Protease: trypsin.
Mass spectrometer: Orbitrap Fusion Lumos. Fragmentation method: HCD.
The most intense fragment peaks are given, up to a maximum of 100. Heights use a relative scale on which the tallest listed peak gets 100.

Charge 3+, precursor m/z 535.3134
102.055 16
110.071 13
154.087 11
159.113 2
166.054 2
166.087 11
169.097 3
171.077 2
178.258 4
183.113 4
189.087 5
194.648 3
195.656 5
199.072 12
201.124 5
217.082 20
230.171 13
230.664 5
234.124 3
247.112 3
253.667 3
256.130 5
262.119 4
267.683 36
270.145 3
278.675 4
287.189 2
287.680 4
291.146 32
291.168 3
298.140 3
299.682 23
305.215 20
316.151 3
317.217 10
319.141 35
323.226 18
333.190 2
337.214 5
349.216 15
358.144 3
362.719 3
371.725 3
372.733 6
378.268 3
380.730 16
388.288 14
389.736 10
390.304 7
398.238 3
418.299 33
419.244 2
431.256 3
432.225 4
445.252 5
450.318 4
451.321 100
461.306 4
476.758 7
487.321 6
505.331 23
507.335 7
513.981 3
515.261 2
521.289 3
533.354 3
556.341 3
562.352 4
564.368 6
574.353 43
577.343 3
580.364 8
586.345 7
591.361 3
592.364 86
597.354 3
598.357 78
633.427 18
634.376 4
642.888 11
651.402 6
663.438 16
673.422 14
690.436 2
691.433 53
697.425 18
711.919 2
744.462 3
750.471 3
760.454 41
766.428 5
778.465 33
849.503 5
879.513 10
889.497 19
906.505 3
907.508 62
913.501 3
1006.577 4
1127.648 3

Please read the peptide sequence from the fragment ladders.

Precursor at m/z 535.3134 and 3+, hence neutral mass 1602.918 Da.

y series, C-terminal end first, starting from the mass of water plus a proton (19.018):
y1 451.321: +432.303 = K(+304.21)
y2 598.357: +147.036 = M(+15.99)
y3 697.425: +99.068 = V
y5 913.501: +216.076 = a gap (could be D + T, or E + S, in either order)
The whole peptide (MH+) lies 690.42 above the last y ion, matching residues not identified by this step

Series: b; read from: N-terminus; start: a proton (1.007):
b1 418.299: +417.292 = L/I with the terminal +304.21
b2 505.331: +87.032 = S
b3 592.364: +87.033 = S
b4 691.433: +99.069 = V
b5 778.465: +87.032 = S
b6 907.508: +129.043 = E
b7 1006.577: +99.069 = V
Last b ion to MH+ minus water: 579.34 = a gap (could be K(+304.21) + M(+15.99), in either order)

Answer: the peptide is [TMTpro]-ISSVSEVM[Oxidation]K[TMTpro], with calculated mass 1602.915 Da. The mass differences alone cannot distinguish L from I.

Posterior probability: 0.99
Matched peaks: immonium E at 102.055 | internal SE-CO at 189.087 | internal SE-H2O at 199.072 | internal SE at 217.082 | internal VM[Oxidation] at 247.112 | y2-CH4SO^2 at 267.683 | y2-NH3^2 at 291.168 | internal VSE-H2O at 298.140 | y2^2 at 299.682 | intact tag at 305.215 | internal VSE at 316.151 | y3-CH4SO^2 at 317.217 | y3^2 at 349.216 | a1 at 390.304 | b1 at 418.299 | y1 at 451.321 | b2-H2O at 487.321 | b2 at 505.331 | parent-CH4SO^3 at 513.981 | a3 at 564.368 | b3-H2O at 574.353 | b3 at 592.364 | y2 at 598.357 | y3-CH4SO at 633.427 | a4 at 663.438 | b4-H2O at 673.422 | b4 at 691.433 | y3 at 697.425 | a5 at 750.471 | b5-H2O at 760.454 | b5 at 778.465 | y5-CH4SO at 849.503 | a6 at 879.513 | b6-H2O at 889.497 | b6 at 907.508 | y5 at 913.501 | b7 at 1006.577